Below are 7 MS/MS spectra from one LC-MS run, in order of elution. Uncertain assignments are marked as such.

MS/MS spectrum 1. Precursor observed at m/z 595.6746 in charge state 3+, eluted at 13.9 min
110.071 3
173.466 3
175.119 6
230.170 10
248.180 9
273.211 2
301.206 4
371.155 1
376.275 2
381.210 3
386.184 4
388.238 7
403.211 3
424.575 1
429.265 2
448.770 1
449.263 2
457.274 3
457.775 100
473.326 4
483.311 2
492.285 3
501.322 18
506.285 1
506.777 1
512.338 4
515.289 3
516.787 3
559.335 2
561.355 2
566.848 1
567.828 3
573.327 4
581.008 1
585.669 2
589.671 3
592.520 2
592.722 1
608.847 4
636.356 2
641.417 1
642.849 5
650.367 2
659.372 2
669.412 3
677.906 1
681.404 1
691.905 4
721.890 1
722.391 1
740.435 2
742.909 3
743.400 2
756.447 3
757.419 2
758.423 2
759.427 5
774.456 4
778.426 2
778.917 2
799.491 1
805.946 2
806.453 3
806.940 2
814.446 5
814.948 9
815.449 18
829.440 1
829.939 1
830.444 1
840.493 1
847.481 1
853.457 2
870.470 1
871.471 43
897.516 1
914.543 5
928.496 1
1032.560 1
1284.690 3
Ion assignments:
* 175.12 = y1
* 403.21 = y3
* 429.27 = y5^2
* 914.54 = y6
* 457.78 = y6^2
* 515.29 = y7^2
* 1284.69 = y10
* 642.85 = y10^2
* 742.91 = y12^2
* 301.21 = b1
* 388.24 = b2
* 501.32 = b3
* 669.41 = b5
* 756.45 = b6
* 871.47 = b7
* 928.50 = b8
* 691.91 = b10^2
* 740.44 = b11^2
* 805.95 = b12^2
* 386.18 = y3-NH3
* 840.49 = y5-NH3
* 897.52 = y6-NH3
* 449.26 = y6-NH3^2
* 506.78 = y7-NH3^2
* 483.31 = b3-H2O
* 853.46 = b7-H2O
* 273.21 = a1
* 473.33 = a3
* 641.42 = a5
* 589.67 = parent-H2O^3
* 371.16 = internal PASN(+0.98)
* 512.34 = internal GPK(+229.16)
* 230.17 = whole tag
* 806.45 = b12^2 isotope
Best candidate: (+229.16)-ASLPASN(+0.98)GPK(+229.16)PMR (very high)
Mods: a TMT 6/10/11-plex tag on the N-terminus, deamidation on N7 and a TMT 6/10/11-plex tag on K10 | Intensity explained: 67% | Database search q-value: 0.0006 | Order not shown by the fragments: P4-A5, P9-K10

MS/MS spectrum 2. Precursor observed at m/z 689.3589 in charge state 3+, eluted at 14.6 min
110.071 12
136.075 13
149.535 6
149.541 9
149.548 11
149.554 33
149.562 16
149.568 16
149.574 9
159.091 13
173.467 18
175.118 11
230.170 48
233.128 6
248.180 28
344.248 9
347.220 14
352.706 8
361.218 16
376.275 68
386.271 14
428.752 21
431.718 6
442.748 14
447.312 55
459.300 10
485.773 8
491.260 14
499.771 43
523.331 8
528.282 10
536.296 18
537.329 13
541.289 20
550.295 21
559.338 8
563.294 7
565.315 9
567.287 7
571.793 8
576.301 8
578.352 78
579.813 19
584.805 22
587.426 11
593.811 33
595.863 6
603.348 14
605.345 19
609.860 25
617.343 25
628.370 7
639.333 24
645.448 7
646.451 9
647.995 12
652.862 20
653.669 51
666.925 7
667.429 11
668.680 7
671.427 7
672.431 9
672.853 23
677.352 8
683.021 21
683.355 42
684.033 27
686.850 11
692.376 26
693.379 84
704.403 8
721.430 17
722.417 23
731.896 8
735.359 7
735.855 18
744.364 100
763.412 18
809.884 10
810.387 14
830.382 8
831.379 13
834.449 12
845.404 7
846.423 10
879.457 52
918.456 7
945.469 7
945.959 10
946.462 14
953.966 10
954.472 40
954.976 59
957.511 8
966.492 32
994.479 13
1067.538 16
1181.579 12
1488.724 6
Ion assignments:
* 376.28 = y1
* 447.31 = y2
* 578.35 = y3
* 693.38 = y4
* 879.46 = y5
* 966.49 = y6
* 1067.54 = y7
* 1181.58 = y8
* 386.27 = b1
* 721.43 = b4
* 361.22 = b4^2
* 442.75 = b5^2
* 499.77 = b6^2
* 550.30 = b7^2
* 593.81 = b8^2
* 686.85 = b9^2
* 744.36 = b10^2
* 809.88 = b11^2
* 845.40 = b12^2
* 431.72 = y5-NH3^2
* 704.40 = b4-NH3
* 352.71 = b4-NH3^2
* 491.26 = b6-NH3^2
* 541.29 = b7-H2O^2
* 584.81 = b8-H2O^2
* 735.36 = b10-H2O^2
* 735.86 = b10-NH3^2
* 683.02 = parent-H2O^3
* 683.36 = parent-NH3^3
* 110.07 = imm. H
* 136.08 = imm. Y
* 159.09 = imm. W
* 230.17 = whole tag
* 810.39 = b11^2 isotope
Best candidate: (+229.16)-RPTHYNTSWDMAK(+229.16) selected as M+1 (very high)
Mods: a TMT 6/10/11-plex tag on the N-terminus and a TMT 6/10/11-plex tag on K13 | Intensity explained: 50% | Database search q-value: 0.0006 | Order not shown by the fragments: P2-H4

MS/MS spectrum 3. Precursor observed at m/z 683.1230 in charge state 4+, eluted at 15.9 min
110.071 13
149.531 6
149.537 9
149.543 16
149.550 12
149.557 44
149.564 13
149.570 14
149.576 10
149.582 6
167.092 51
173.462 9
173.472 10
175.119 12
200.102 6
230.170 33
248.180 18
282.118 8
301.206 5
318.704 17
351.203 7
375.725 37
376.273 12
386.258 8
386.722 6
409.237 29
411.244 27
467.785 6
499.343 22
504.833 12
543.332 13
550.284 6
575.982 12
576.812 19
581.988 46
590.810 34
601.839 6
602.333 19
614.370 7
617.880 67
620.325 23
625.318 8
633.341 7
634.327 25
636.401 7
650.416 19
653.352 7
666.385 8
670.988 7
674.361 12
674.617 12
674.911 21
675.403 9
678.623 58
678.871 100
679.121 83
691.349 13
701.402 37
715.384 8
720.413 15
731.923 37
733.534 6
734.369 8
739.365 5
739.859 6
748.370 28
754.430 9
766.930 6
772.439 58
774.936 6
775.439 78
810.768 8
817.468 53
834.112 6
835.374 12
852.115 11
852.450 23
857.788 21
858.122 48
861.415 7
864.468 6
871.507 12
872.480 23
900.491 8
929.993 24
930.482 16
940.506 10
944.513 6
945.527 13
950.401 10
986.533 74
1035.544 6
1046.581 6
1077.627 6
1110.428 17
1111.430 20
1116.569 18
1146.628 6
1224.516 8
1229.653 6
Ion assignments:
* 376.27 = y1
* 733.53 = y2
* 504.83 = y4^2
* 617.88 = y6^2
* 731.92 = y8^2
* 775.44 = y9^2
* 872.48 = y10^2
* 581.99 = y10^3
* 929.99 = y11^2
* 620.33 = y11^3
* 653.35 = y12^3
* 301.21 = b1
* 543.33 = b3
* 614.37 = b4
* 701.40 = b5
* 772.44 = b6
* 871.51 = b7
* 986.53 = b8
* 590.81 = b9^2
* 634.33 = b10^2
* 691.35 = b11^2
* 748.37 = b12^2
* 861.42 = b14^2
* 666.39 = y7-NH3^2
* 766.93 = y9-NH3^2
* 754.43 = b6-H2O
* 625.32 = b10-H2O^2
* 739.37 = b12-H2O^2
* 739.86 = b12-NH3^2
* 678.62 = parent-H2O^4
* 678.87 = parent-NH3^4
* 282.12 = internal H(+57.02)S
* 110.07 = imm. H
* 230.17 = whole tag
* 679.12 = parent-NH3^4 isotope
Best candidate: (+229.16)-ALEASAVDH(+57.02)SNNPEQFK(+229.16)K(+229.16) (high)
Mods: a TMT 6/10/11-plex tag on the N-terminus, carbamidomethylation on H9, a TMT 6/10/11-plex tag on K17 and a TMT 6/10/11-plex tag on K18 | Intensity explained: 52% | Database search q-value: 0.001 | Order not shown by the fragments: L2-E3, P13-E14, Q15-F16

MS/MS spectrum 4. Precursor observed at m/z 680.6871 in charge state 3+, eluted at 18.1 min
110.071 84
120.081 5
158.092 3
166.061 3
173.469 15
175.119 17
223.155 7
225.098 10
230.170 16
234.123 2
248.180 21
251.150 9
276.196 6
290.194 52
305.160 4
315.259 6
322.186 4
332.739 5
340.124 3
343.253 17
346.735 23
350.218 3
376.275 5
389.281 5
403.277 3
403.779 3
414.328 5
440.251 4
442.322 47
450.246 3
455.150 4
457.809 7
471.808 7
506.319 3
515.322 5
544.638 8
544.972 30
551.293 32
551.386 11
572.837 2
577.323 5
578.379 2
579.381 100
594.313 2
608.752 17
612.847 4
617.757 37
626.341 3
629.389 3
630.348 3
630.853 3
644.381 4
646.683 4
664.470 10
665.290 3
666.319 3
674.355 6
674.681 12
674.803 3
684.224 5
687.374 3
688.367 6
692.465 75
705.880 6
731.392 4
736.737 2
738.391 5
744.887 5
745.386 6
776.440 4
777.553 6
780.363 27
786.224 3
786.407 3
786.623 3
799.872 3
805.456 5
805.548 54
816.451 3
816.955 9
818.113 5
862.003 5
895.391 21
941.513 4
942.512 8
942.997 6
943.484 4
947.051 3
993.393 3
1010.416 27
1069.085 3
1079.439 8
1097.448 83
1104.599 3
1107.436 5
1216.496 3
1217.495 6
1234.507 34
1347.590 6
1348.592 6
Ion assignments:
* 175.12 = y1
* 322.19 = y2
* 450.25 = y3
* 551.29 = y4
* 666.32 = y5
* 780.36 = y6
* 895.39 = y7
* 1010.42 = y8
* 1097.45 = y9
* 1234.51 = y10
* 617.76 = y10^2
* 1347.59 = y11
* 343.25 = b1
* 442.32 = b2
* 579.38 = b3
* 290.19 = b3^2
* 692.47 = b4
* 346.74 = b4^2
* 805.55 = b5
* 403.28 = b5^2
* 471.81 = b6^2
* 515.32 = b7^2
* 572.84 = b8^2
* 630.35 = b9^2
* 687.37 = b10^2
* 744.89 = b11^2
* 158.09 = y1-NH3
* 305.16 = y2-NH3
* 993.39 = y8-NH3
* 1079.44 = y9-H2O
* 1216.50 = y10-H2O
* 608.75 = y10-H2O^2
* 665.29 = y11-H2O^2
* 506.32 = b7-H2O^2
* 786.41 = b12-H2O^2
* 315.26 = a1
* 414.33 = a2
* 551.39 = a3
* 664.47 = a4
* 777.55 = a5
* 674.36 = parent-H2O^3
* 674.68 = parent-NH3^3
* 223.16 = internal HL-CO
* 225.10 = internal HS
* 251.15 = internal HL
* 340.12 = internal HSD
* 350.22 = internal VHL
* 455.15 = internal HSDD
* 110.07 = imm. H
* 120.08 = imm. F
* 230.17 = whole tag
* 403.78 = b5^2 isotope
* 630.85 = b9^2 isotope
* 745.39 = b11^2 isotope
* 1217.50 = y10-H2O isotope
* 1348.59 = y11 isotope
Best candidate: (+229.16)-LVHLIHSDDNDTQFR selected as M+1 (very high)
Mods: a TMT 6/10/11-plex tag on the N-terminus | Intensity explained: 80% | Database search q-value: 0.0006 | Order not shown by the fragments: none

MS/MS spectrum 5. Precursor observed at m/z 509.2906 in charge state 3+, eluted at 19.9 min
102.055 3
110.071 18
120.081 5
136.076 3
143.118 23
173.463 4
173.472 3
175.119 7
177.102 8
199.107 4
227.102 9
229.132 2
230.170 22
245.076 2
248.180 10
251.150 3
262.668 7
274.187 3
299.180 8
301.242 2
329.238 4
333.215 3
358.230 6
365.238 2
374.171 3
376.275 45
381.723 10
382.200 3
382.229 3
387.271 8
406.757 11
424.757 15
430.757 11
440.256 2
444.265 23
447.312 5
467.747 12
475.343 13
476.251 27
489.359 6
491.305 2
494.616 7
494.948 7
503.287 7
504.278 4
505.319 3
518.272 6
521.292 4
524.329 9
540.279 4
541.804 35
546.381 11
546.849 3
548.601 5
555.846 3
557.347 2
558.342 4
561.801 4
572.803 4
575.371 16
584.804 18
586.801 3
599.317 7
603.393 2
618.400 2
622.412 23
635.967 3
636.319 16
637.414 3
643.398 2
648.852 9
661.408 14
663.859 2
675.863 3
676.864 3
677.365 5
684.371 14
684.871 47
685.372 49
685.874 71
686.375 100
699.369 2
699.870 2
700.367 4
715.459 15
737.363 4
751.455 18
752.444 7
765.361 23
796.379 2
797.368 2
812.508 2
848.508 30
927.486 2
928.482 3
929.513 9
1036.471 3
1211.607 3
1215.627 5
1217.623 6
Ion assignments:
* 376.28 = y1
* 447.31 = y2
* 575.37 = y3
* 541.80 = y8^2
* 599.32 = y9^2
* 329.24 = b1
* 444.27 = b2
* 557.35 = b3
* 558.34 = y3-NH3
* 476.25 = y7-H2O^2
* 301.24 = a1
* 503.29 = parent-H2O^3
* 230.17 = whole tag
Best candidate: (+229.16)-VDLTGVDQAK(+229.16) plus a sodium ion in place of a proton (+21.982 Da), site not determined (high)

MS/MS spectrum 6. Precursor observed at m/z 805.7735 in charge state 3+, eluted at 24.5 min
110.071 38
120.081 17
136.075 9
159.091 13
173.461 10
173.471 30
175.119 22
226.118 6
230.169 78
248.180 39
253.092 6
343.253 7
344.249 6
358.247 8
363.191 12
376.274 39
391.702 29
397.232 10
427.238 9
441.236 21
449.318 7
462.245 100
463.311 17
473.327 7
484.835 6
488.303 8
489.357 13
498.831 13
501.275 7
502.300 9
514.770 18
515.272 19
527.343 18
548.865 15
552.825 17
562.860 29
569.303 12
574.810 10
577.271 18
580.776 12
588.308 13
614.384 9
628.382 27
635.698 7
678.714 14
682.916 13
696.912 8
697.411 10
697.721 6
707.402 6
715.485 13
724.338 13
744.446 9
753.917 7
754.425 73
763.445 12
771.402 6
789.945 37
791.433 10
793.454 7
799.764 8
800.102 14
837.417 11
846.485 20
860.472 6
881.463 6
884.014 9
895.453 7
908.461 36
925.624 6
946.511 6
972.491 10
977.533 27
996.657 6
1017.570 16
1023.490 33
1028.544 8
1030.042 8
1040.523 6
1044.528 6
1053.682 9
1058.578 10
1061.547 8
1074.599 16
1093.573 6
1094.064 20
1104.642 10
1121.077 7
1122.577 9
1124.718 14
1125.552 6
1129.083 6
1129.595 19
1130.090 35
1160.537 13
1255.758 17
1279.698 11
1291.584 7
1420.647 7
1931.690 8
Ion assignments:
* 175.12 = y1
* 462.25 = y3
* 577.27 = y4
* 724.34 = y5
* 837.42 = y6
* 908.46 = y7
* 1023.49 = y8
* 1160.54 = y9
* 580.78 = y9^2
* 1291.58 = y10
* 715.49 = b2
* 358.25 = b2^2
* 925.62 = b4
* 463.31 = b4^2
* 996.66 = b5
* 498.83 = b5^2
* 1053.68 = b6
* 527.34 = b6^2
* 1124.72 = b7
* 562.86 = b7^2
* 1255.76 = b8
* 628.38 = b8^2
* 696.91 = b9^2
* 754.43 = b10^2
* 789.95 = b11^2
* 846.49 = b12^2
* 977.53 = b14^2
* 799.76 = parent-H2O^3
* 800.10 = parent-NH3^3
* 253.09 = internal HD
* 110.07 = imm. H
* 120.08 = imm. F
* 159.09 = imm. W
* 230.17 = whole tag
* 697.41 = b9^2 isotope
Best candidate: (+229.16)-QK(+229.16)PLAGAMHDAIFN(+0.98)TWR (very high)
Mods: a TMT 6/10/11-plex tag on the N-terminus, a TMT 6/10/11-plex tag on K2 and deamidation on N14 | Intensity explained: 51% | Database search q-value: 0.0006 | Order not shown by the fragments: Q1-K2, P3-L4, T15-W16

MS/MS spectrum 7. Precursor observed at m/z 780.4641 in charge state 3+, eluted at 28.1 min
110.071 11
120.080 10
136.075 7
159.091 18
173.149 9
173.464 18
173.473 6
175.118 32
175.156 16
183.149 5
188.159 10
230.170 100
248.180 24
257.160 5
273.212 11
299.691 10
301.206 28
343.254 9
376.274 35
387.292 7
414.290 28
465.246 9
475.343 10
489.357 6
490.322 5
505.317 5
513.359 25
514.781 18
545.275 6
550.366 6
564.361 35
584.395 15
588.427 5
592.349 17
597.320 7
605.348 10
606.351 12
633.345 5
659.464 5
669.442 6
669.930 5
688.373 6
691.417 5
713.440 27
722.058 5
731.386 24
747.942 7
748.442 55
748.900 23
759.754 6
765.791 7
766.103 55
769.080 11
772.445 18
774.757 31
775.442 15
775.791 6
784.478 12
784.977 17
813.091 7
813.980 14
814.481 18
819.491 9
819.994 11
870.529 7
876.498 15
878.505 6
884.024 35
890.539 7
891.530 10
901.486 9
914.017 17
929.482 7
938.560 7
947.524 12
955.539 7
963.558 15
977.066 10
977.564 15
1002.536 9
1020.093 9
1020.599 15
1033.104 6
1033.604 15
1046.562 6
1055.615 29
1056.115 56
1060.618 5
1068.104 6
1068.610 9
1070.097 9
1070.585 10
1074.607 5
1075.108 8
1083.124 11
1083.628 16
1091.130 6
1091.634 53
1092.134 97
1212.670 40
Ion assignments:
* 175.12 = y1
* 772.45 = y6
* 901.49 = y7
* 1002.54 = y8
* 1212.67 = y10
* 878.51 = y12^2
* 914.02 = y13^2
* 963.56 = y14^2
* 1020.09 = y15^2
* 301.21 = b1
* 414.29 = b2
* 513.36 = b3
* 584.40 = b4
* 564.36 = b6^2
* 784.48 = b10^2
* 819.99 = b11^2
* 884.02 = b12^2
* 977.07 = b13^2
* 1033.60 = b14^2
* 257.16 = y2-NH3
* 273.21 = a1
* 159.09 = imm. W
* 230.17 = whole tag
* 784.98 = b10^2 isotope
* 977.56 = b13^2 isotope
* 1020.60 = y15^2 isotope
Best candidate: (+229.16)-ALVAE(+57.02)K(+229.16)PLTEAQWLVR (moderate)

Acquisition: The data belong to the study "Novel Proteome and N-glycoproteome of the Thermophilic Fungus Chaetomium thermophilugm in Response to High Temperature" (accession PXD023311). Source organism: Thermochaetoides thermophila. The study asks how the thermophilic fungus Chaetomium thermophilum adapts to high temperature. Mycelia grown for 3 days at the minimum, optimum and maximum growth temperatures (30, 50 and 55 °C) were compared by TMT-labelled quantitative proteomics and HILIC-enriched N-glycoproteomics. Recorded for this sample: strain: CGMCC 3.17990; material: mycelium; medium: CCM medium; time: 3 days growth; temperature: 30, 50 and 55 °C mixed in one TMT set; fraction: 16. The digestion used trypsin. Instrument: Q Exactive Plus (fragmentation by HCD).